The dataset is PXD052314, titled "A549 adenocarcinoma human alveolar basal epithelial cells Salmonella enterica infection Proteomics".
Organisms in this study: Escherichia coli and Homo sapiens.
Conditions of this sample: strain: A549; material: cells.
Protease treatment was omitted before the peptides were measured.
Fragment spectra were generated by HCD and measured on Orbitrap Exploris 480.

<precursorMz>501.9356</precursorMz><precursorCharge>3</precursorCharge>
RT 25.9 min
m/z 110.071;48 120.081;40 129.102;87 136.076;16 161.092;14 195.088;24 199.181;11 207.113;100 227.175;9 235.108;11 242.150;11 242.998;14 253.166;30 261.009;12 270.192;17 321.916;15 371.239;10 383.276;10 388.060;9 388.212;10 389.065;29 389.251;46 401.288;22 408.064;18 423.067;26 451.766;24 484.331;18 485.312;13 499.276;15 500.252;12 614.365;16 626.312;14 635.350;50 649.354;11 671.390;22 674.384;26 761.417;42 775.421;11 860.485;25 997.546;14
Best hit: SFGSKHVSPRTLTS 0.90
Modifications: none
Elemental formula: C65H106N20O21
Error: +0.6 ppm
Intensity explained: 41%
Bonds covered: 6 of 13
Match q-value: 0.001
Source protein: DNA replication licensing factor MCM3 (MCM3, P25205)
Position in protein: 105-118
Neutral mass: 1502.785 Da
Order not shown by the fragments: S1-F2, G3-K5, P9-L12, T13-S14
Annotation:
y6: 674.384
y7: 761.417
y8: 860.485
y9: 997.546
y9++: 499.276
y12++: 635.350
b2: 235.108
b12++: 649.354
a2: 207.113
int RTL: 371.239
immonium H: 110.071
immonium F: 120.081